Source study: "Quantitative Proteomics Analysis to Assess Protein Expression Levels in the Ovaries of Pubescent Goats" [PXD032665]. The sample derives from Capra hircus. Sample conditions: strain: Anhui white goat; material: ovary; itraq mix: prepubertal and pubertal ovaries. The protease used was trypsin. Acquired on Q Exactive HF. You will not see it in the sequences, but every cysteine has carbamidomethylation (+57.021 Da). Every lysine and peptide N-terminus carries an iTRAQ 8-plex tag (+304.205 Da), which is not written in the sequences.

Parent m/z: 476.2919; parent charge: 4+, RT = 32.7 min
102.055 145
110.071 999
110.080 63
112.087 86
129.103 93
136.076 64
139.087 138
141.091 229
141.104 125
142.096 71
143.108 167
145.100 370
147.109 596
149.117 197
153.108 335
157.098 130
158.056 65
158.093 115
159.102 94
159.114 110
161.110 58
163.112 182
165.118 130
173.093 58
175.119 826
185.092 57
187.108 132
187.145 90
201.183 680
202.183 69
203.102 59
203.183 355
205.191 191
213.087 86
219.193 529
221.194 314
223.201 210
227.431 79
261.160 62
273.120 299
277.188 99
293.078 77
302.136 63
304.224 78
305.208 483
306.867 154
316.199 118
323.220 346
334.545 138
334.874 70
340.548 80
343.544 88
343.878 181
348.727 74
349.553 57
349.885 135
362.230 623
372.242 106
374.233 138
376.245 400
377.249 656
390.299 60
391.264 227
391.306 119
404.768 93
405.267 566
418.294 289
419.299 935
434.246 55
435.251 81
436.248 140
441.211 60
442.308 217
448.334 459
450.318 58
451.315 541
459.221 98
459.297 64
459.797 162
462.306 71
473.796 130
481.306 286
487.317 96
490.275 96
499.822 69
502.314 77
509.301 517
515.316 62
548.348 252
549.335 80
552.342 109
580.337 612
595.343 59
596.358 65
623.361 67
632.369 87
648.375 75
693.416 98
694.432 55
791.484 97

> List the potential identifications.
GFALNPDKK, high

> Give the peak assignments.
whole tag (305.208), b1 (362.230), y2++ (442.308), y1 (451.315), a2 (481.306), y3++ (499.822), b2 (509.301), y4++ (548.348), a3 (552.342), b3 (580.337), y5-H2O++ (596.358), b4 (693.416)